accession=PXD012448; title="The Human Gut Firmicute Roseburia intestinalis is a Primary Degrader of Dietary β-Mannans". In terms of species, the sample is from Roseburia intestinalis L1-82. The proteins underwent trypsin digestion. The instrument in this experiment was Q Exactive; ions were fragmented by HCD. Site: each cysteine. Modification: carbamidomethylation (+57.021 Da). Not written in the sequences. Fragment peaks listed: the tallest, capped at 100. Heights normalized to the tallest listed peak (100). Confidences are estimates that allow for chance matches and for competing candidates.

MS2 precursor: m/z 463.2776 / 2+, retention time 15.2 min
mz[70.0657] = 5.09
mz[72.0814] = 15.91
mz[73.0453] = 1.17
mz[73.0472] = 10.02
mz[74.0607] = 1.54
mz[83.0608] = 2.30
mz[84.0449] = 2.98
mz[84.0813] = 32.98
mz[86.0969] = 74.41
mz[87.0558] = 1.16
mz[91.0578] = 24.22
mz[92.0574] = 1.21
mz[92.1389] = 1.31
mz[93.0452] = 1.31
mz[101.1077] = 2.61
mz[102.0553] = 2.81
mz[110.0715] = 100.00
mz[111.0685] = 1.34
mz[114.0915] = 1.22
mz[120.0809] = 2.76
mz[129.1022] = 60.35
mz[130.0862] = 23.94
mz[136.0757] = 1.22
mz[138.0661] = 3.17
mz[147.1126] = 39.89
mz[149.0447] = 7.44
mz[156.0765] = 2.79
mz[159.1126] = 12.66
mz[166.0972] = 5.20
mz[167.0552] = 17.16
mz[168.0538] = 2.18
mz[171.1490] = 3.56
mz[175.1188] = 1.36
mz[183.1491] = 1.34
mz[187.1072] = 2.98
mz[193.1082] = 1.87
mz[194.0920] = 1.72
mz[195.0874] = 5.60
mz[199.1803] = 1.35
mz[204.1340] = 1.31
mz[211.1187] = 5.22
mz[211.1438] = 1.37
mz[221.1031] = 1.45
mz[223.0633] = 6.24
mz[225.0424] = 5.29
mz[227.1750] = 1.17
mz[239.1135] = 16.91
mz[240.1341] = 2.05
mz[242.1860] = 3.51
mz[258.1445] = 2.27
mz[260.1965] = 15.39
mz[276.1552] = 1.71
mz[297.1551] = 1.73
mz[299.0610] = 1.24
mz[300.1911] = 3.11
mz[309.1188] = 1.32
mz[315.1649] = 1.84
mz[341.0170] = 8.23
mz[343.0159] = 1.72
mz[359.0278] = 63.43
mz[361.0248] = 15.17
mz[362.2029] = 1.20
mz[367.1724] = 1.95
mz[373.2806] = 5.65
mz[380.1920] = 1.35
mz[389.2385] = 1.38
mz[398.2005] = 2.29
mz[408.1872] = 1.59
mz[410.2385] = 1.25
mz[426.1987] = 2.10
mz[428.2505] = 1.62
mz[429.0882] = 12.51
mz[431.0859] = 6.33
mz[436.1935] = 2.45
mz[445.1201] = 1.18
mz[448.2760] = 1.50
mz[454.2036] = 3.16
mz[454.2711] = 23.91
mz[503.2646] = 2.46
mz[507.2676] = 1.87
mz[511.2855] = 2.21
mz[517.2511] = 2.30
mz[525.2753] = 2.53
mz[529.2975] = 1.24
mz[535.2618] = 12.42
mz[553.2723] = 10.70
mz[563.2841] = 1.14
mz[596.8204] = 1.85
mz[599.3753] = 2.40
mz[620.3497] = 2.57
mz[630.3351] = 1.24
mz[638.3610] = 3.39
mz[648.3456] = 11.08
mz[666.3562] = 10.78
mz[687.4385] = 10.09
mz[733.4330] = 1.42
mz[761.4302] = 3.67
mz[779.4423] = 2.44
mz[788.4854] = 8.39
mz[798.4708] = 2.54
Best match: HTGASVLLK [0.99]
Modifications: none | Chemical formula: C41H72N12O12 | Monoisotopic mass: 924.5393 Da | Mass error: +1.5 ppm | Share of listed intensity explained: 66% | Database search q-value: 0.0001 | Protein: Small ribosomal subunit protein uS5 (rpsE, C7GCY7) | Location: 92-100 | Protein's organism: Roseburia intestinalis | Measured neutral mass: 924.541 Da | Stretches of unproven order: G3-A4
Marked peaks: imm V (72.0814) | imm T (74.0607) | imm K-NH3 (84.0813) | imm L/I (86.0969) | imm K (101.1077) | imm H (110.0715) | y1-H2O (129.1022) | y1-NH3 (130.0862) | y1 (147.1126) | internal SV-CO (159.1126) | internal SV (187.1072) | internal LL-CO (199.1803) | a2 (211.1187) | b2-H2O (221.1031) | internal LL (227.1750) | b2 (239.1135) | internal ASV-H2O (240.1341) | y2-H2O (242.1860) | internal ASV (258.1445) | y2 (260.1965) | internal SVL (300.1911) | internal GASV (315.1649) | b4 (367.1724) | y3 (373.2806) | b5-H2O (436.1935) | b5 (454.2036) | precursor-H2O^2+ (454.2711) | a6 (525.2753) | b6-H2O (535.2618) | b6 (553.2723) | a7 (638.3610) | b7-H2O (648.3456) | b7 (666.3562) | y7 (687.4385) | b8-H2O (761.4302) | b8 (779.4423) | y8 (788.4854)